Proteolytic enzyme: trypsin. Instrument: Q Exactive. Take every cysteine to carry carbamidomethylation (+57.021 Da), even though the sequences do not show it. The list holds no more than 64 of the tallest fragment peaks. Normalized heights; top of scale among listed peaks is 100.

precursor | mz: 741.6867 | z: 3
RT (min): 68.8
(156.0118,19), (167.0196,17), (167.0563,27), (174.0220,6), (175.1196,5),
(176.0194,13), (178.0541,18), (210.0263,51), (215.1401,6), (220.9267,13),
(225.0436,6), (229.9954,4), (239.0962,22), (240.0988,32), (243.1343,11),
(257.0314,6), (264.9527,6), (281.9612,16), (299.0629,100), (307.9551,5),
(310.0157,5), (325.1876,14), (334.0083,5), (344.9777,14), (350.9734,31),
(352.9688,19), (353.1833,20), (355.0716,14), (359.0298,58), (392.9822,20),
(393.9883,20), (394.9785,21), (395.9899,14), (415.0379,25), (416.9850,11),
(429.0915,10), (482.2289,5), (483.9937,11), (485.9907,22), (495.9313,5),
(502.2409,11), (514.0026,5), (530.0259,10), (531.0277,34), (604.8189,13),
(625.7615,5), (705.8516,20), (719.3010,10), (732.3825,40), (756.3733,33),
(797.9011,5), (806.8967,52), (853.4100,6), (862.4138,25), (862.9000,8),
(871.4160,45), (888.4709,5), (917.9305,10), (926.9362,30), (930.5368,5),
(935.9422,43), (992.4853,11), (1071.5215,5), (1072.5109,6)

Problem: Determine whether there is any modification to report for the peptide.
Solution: Yes, this peptide carries cyclisation to pyroglutamate on the N-terminus.

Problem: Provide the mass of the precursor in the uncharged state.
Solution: Applying (m/z − 1.00728) × 3 yields 2222.038 Da.

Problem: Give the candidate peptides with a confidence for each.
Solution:
1. (pyro)-QQIEETTSDYDKEKLQER - very high

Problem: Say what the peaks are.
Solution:
m/z 175.12: y1
m/z 930.54: y7
m/z 604.82: y9²⁺
m/z 705.85: y11²⁺
m/z 756.37: y12²⁺
m/z 806.90: y13²⁺
m/z 871.42: y14²⁺
m/z 935.94: y15²⁺
m/z 992.49: y16²⁺
m/z 240.10: b2
m/z 353.18: b3
m/z 482.23: b4
m/z 862.41: y14-H2O²⁺
m/z 862.90: y14-NH3²⁺
m/z 926.94: y15-H2O²⁺
m/z 325.19: a3

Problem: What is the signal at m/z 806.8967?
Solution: The ion y13²⁺ accounts for m/z 806.8967: the last 13 residues (TTSDYDKEKLQER), charge 2+.

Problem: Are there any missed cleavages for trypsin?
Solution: The count is 2, after K12 and K14.